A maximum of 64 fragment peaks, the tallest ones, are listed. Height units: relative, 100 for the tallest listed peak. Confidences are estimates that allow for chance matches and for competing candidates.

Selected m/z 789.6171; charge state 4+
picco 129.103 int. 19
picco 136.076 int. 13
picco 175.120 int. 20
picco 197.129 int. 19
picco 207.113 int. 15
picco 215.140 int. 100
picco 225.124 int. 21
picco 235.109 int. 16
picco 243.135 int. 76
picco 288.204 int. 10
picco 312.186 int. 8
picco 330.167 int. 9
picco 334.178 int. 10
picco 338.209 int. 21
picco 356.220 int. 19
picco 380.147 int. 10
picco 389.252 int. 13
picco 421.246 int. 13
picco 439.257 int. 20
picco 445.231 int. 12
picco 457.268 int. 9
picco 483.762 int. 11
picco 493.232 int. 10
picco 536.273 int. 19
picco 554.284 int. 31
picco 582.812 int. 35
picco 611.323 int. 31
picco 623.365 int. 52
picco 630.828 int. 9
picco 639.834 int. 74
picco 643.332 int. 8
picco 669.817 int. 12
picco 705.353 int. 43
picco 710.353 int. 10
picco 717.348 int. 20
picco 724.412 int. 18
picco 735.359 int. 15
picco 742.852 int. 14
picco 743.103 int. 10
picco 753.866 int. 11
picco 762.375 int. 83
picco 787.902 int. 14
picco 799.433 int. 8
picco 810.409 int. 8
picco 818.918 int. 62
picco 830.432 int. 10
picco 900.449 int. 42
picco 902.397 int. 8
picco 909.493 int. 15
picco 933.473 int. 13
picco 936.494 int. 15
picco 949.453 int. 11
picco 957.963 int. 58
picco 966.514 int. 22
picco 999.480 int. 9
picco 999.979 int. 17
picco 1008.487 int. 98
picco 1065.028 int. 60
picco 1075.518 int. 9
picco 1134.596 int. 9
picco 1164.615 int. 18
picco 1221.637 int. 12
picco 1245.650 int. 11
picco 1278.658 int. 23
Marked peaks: 669.82 is y11++, 129.10 is y1-H2O, 330.17 is y6-H2O++, 136.08 is imm Y
Match: TSHEIQKIETWDYADLKEMC(cam)NMDAVK (prob. 60%)

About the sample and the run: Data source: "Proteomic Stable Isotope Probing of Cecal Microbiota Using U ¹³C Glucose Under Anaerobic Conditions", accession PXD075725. Proteomic stable isotope probing was used to identify active members of mouse cecal microbiota that assimilate carbon from glucose. Cecal microbiota were incubated anaerobically in deoxygenated M9 medium with 100% U-13C glucose, and proteins were analysed by metaproteomics to measure 13C incorporation. Sample conditions: organism: mouse cecal microbiota; treatment: 100% U-13C glucose labelling; medium: deoxygenated M9 medium with 0.3 g/L sodium thioglycolate; setting: anaerobic incubation. The proteins had been digested by trypsin. The measurements used Orbitrap Fusion Lumos as the mass spectrometer and HCD for fragmentation.